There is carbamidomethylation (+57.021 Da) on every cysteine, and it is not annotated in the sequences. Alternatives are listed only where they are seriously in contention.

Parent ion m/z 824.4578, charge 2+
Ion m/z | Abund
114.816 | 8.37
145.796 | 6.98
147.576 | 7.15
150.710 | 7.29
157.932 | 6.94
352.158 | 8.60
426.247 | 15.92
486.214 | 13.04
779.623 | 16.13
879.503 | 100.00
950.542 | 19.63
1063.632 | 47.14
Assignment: LEDGAVLAPGTVVPPGR (prob. 90%)
Formula: C73H122N20O23; Calculated monoisotopic mass: 1646.8992 Da; Mass error: +1.1 ppm; Backbone bonds with an ion: 5 of 16; Observed mass: 1646.901 Da; Stretches of unproven order: L1-A5, P9-V13, P14-R17
Annotated peaks: {"y4": 426.247, "b5": 486.214, "y9": 879.503, "y10": 950.542, "y11": 1063.632}

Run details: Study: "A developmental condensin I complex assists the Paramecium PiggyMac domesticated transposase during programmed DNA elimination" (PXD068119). In terms of species, the sample is from Paramecium tetraurelia. Protein cleavage by trypsin. Instrument used: timsTOF Pro 2.